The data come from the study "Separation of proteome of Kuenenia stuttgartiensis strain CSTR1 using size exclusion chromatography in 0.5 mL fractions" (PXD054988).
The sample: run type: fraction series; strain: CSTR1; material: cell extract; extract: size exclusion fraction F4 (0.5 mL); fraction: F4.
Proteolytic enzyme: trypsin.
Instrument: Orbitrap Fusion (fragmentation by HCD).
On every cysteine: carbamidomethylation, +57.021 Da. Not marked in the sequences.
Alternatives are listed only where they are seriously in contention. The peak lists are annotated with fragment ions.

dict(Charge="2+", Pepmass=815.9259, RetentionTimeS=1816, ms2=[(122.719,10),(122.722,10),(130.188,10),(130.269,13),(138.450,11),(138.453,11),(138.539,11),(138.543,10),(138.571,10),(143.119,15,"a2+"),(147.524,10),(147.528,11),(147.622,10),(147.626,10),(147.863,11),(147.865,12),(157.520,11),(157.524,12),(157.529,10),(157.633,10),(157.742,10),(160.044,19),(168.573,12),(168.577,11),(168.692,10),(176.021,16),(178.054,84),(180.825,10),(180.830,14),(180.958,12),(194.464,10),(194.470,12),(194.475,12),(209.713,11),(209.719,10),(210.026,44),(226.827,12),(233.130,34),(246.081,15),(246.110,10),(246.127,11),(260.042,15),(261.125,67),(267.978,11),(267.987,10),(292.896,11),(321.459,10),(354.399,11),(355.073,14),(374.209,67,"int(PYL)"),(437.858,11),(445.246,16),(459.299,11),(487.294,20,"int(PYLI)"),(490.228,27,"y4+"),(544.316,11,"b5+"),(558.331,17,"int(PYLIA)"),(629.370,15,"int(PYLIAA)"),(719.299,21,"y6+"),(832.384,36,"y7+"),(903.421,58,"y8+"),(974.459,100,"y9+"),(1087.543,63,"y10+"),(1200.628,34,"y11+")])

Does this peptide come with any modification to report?
No, nothing to report.

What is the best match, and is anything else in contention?
AVPYLIAALNDGEER - 0.99

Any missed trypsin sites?
None were missed.

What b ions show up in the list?
b5.